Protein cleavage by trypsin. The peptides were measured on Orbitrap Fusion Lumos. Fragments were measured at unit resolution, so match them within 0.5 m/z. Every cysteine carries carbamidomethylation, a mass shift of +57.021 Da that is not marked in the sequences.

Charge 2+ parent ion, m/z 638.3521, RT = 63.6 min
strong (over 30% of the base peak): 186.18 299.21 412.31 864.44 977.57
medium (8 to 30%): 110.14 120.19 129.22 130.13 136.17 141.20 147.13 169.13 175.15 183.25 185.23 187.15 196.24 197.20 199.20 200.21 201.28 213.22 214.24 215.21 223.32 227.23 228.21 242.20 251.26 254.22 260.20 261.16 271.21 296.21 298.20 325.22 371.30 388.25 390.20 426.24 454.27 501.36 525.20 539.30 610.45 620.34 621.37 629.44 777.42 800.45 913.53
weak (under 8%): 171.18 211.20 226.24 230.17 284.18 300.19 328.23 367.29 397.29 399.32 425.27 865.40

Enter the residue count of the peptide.
The peptide has 11 residues.

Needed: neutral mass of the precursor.
Take the m/z, subtract 1.00728, multiply what remains by 2, and you get 1274.690 Da.

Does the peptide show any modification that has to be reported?
Affirmative: oxidation on M7.

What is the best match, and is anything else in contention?
1) ANILSEM[+15.9949]LQLK, 0.99

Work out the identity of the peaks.
147.13: y1+ +K | 260.20: y2+ +L | 388.25: y3+ +Q | 501.36: y4+ +L | 777.42: y6+ +EM[+15.9949] | 864.44: y7+ +S | 977.57: y8+ +L | 186.18: b2+ +AN | 299.21: b3+ +I | 412.31: b4+ +L | 129.22: y1-H2O+ | 242.20: y2-H2O+ | 371.30: y3-NH3+ | 169.13: b2-NH3+ | 610.45: b6-H2O+ | 271.21: a3+ | 629.44: precursor-H2O++ | 865.40: y7+ isotope

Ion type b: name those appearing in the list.
b2, b3 and b4.

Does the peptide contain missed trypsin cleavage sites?
Zero missed sites.

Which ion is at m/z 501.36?
The peak at m/z 501.36 comes from y4+, that is, the last 4 residues (LQLK), charge 1+.

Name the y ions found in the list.
y1, y2, y3, y4, y6, y7 and y8.